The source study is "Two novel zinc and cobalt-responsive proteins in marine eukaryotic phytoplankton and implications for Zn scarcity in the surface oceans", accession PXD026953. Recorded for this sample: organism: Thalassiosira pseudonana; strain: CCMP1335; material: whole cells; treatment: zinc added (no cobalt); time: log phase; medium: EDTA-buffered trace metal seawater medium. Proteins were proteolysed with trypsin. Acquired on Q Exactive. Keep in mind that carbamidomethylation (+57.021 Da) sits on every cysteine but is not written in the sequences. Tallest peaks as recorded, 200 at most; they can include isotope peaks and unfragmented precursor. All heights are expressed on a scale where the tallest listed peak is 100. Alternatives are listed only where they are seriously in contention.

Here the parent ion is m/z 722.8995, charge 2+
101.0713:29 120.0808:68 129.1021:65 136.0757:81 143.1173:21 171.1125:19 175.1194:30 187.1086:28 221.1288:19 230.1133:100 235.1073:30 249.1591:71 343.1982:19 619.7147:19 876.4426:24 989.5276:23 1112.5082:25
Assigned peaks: 101.07 (immonium Q), 175.12 (y(1)), 230.11 (b(2)), 343.20 (b(3)), 876.44 (y(9)), 989.53 (y(10))
Hits:
1) TQILLQSGGMGLAR (90%)
PTMs: none
Monoisotopic mass: 1443.7868 Da
Precursor mass error: -1.6 ppm
Explained intensity: 34%
Bond coverage: 5 of 13
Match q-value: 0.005
Order taken from the database: T1-Q2, Q6-A13